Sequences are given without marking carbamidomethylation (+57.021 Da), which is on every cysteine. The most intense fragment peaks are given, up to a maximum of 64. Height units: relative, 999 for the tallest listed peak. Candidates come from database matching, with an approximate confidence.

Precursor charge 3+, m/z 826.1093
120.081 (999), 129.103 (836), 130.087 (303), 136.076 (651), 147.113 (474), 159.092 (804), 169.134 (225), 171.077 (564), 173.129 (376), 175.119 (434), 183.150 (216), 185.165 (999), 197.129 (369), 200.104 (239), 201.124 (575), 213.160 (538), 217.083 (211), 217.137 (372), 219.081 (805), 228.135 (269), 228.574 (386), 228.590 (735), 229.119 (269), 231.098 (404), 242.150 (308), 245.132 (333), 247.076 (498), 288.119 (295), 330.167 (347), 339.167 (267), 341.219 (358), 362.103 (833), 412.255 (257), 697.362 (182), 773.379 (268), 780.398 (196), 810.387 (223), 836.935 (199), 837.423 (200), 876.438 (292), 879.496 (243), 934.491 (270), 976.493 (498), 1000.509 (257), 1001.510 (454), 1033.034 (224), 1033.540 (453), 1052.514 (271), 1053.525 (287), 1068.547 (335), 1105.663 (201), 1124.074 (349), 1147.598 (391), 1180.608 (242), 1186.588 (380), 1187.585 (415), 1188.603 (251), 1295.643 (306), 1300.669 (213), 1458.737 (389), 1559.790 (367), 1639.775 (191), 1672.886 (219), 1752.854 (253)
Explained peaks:
ion	m/z
y1	175.119
y6	810.387
y8	1052.514
y9	1180.608
y10	1295.643
y14 2+	876.438
y16 2+	976.493
y17 2+	1033.034
y18 2+	1068.547
b2	213.160
b3	341.219
b4	412.255
y19-NH3 2+	1124.074
a2	185.165
immonium Y	136.076
y17 2+ M+1	1033.540
y8 M+1	1053.525
Candidate peptides:
1) IVQAISLLDDLDKELNNYIMR [near certain, 99%]
PTMs: none | Matched intensity: 27% | Bond coverage: 10 of 20 | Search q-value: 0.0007 | Species: Homo sapiens | Neutral mass: 2475.306 Da | Stretches of unproven order: I1-V2, S6-L7, L8-L11, E14-L15, N16-M20

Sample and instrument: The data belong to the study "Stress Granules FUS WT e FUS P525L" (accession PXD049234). organism=Homo sapiens. Sample conditions: material: stress granule immunoprecipitate; genotype: FUS wild type; treatment: anti-GFP pull-down (GFP-G3BP1); stress: sodium arsenite 0.5 mM. Proteins were digested with trypsin. The instrument in this experiment was Orbitrap Exploris 480; ions were fragmented by HCD.